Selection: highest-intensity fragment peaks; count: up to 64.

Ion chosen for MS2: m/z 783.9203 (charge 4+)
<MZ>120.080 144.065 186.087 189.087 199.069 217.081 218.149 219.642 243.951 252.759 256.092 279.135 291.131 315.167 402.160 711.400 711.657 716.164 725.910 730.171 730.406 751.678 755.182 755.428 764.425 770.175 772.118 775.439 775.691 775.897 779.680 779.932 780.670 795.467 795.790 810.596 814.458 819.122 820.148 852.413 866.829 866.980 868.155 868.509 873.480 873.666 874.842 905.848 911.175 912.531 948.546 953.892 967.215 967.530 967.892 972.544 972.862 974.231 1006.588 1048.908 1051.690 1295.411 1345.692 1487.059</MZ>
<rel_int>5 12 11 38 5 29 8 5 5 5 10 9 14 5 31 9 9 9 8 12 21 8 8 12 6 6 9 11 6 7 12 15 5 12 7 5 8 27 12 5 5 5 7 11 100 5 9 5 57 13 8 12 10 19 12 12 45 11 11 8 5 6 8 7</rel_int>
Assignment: DTGQLYAALHHRILALRSRVEQEQEAK, 0.60
Assigned peaks: 186.09 internal GQ; 189.09 a2; 199.07 b2-H2O; 217.08 b2; 218.15 y2; 256.09 b3-H2O; 402.16 b4; 819.12 y21³⁺; 873.48 y22³⁺; 911.18 y23³⁺; 972.86 y25³⁺

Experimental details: The analysed material came from Homo sapiens. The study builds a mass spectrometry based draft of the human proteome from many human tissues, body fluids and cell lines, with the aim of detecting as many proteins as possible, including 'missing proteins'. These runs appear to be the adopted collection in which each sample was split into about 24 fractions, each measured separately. Peptides were generated by digestion with trypsin. Ion dissociation was performed by HCD.